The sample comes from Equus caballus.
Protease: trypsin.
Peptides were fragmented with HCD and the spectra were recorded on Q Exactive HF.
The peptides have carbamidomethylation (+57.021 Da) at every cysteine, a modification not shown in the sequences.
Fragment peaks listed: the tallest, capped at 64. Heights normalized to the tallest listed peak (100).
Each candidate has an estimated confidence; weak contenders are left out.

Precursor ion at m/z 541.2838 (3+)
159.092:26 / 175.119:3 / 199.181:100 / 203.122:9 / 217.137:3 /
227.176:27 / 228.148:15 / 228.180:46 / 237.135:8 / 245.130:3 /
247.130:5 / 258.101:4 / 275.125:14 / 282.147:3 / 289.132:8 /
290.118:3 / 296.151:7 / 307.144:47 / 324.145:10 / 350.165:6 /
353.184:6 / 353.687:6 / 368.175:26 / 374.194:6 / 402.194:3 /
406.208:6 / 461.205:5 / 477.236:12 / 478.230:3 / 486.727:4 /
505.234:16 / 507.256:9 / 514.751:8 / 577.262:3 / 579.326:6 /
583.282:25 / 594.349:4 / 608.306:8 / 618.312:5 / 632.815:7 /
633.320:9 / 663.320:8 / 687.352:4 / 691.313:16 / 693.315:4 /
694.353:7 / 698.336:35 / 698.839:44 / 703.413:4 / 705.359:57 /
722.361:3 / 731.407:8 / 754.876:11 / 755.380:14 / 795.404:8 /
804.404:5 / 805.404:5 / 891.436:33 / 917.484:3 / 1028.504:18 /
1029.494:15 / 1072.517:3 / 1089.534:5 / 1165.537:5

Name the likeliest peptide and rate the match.
LIMVHHWPTTVCK
Probability correct: 99%

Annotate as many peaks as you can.
307.14 -> y2, 406.21 -> y3, 507.26 -> y4, 608.31 -> y5, 705.36 -> y6, 353.18 -> y6^2, 891.44 -> y7, 1028.50 -> y8, 514.75 -> y8^2, 583.28 -> y9^2, 632.82 -> y10^2, 698.34 -> y11^2, 754.88 -> y12^2, 227.18 -> b2, 594.35 -> b5, 731.41 -> b6, 917.48 -> b7, 289.13 -> y2-H2O, 290.12 -> y2-NH3, 245.13 -> y4-H2O^2, 687.35 -> y6-H2O, 199.18 -> a2, 237.14 -> internal VH, 247.13 -> internal HH-CO, 275.13 -> internal HH, 296.15 -> internal HW-CO, 324.15 -> internal HW, 368.18 -> internal MVH, 374.19 -> internal VHH, 461.21 -> internal HHW, 505.23 -> internal MVHH, 159.09 -> Imm-W, 633.32 -> y10^2 13C, 698.84 -> y11^2 13C, 755.38 -> y12^2 13C

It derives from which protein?
Ribonuclease T2 (RNASET2, F6XNT7), residues 38 to 50.

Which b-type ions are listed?
b2, b5, b6 and b7.

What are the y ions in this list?
y2, y3, y4, y5, y6, y7, y8, y9, y10, y11 and y12.